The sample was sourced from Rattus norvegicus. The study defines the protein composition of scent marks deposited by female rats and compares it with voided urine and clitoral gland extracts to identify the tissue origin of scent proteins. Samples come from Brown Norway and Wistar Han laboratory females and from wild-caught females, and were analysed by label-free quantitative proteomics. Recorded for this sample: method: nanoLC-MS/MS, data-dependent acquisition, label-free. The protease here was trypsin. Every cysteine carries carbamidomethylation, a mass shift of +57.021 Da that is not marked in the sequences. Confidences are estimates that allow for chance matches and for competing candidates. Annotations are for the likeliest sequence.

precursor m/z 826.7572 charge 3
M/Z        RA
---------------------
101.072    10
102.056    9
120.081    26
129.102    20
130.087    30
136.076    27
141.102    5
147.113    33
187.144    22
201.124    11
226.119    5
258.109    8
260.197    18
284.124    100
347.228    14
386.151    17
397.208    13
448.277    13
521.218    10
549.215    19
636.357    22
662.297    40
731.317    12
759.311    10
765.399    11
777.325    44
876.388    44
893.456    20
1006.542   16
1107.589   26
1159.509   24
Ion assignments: Imm-Q 101.072; Imm-E 102.056; y1-H2O 129.102; y1-NH3 130.087; Imm-Y 136.076; y1 147.113; VT internal 201.124; b3 226.119; QE internal 258.109; y2 260.197; PAD internal 284.124; y3 347.228; b4 386.151; PADL internal 397.208; y4 448.277; a5 521.218; b5 549.215; y6 636.357; b6 662.297; b7-H2O 759.311; y7 765.399; b7 777.325; b8 876.388; y8 893.456; y9 1006.542; y10 1107.589; b11 1159.509
Suggested sequence: PGACYIDVPADLVTLQESTTSIK
Conf.: very high, 99%
Not ruled out: none found
PTMs: only the fixed ones
Molecular formula: C108H176N26O38S
Calculated monoisotopic mass: 2477.2360 Da
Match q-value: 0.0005
Protein: 2-hydroxyacyl-CoA lyase 1 (Hacl1, Q8CHM7)
Taxon: Rattus norvegicus
Measured neutral mass: 2477.250 Da
Order not fixed by the main ion series: P1-A3, P9-D11, L12-V13, S18-T19